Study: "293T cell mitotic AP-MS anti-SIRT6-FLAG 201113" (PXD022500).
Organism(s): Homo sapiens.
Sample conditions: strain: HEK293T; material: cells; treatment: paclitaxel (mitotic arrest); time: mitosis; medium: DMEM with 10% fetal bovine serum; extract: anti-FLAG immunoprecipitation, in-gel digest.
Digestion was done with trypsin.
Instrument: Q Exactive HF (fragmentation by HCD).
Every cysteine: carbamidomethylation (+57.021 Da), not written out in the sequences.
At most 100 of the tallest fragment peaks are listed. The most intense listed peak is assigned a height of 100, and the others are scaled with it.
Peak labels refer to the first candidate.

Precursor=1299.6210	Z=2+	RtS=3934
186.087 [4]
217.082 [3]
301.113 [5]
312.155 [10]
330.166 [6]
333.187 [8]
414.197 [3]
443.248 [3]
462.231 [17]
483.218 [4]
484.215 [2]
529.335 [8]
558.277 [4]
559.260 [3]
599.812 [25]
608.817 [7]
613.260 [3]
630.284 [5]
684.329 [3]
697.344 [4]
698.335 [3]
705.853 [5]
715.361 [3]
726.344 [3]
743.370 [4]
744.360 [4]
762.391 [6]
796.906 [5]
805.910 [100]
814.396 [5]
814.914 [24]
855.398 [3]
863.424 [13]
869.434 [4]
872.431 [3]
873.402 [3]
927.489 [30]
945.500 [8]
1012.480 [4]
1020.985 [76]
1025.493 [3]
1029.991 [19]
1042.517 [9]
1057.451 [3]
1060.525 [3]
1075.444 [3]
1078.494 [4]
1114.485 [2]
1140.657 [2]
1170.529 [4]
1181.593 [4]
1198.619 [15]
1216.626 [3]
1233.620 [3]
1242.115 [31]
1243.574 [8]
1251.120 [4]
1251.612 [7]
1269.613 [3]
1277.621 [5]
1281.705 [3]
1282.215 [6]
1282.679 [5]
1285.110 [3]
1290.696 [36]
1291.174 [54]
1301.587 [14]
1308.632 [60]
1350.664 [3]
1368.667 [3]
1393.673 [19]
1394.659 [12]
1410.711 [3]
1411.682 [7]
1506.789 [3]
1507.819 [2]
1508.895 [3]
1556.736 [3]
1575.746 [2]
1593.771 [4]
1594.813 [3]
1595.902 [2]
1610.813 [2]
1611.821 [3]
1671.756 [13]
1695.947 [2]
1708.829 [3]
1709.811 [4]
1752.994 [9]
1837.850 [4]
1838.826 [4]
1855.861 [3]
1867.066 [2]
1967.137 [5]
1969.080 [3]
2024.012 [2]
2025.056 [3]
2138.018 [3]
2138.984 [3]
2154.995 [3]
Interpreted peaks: no ion series assigned
Hits: unassigned
Observed mass: 2597.227 Da